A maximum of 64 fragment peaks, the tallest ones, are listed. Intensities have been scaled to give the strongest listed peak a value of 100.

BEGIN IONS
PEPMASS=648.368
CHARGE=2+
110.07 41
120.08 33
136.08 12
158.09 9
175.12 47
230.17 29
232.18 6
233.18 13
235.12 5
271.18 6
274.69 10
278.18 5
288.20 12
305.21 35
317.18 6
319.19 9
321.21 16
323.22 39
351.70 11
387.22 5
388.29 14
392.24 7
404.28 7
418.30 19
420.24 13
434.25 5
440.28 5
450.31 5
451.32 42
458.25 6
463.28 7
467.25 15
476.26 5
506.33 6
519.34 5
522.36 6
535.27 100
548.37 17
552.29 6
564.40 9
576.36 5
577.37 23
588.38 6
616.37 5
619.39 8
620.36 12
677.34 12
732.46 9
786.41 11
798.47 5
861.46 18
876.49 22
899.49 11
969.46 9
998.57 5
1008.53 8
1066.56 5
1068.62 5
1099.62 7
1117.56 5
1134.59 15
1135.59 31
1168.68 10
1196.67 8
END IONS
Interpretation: (tmtpro)-DQEIAFLR
Estimated confidence: 0.98
Formula: C52[13C]7H95N13[15N]2O17; Monoisotopic mass: 1294.7206 Da; Matched intensity: 25%; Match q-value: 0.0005; Observed mass: 1294.721 Da; Stretches of unproven order: Q2-E3, I4-A5
Interpreted peaks: 120.08 -> imm. F; 158.09 -> y1-NH3; 175.12 -> y1; 271.18 -> y2-NH3; 288.20 -> y2; 305.21 -> whole tag; 392.24 -> a1; 420.24 -> b1; 619.39 -> y5; 677.34 -> b3; 861.46 -> b5; 876.49 -> y7; 1008.53 -> b6

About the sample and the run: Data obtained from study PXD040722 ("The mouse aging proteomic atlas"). Material from Mus musculus was analysed. Conditions of this sample: strain: C57BL/6J; genotype: wild type; mixed in run: ages 6, 15, 24 and 30 months. Digestion enzyme: trypsin. Measured on Orbitrap Fusion Lumos.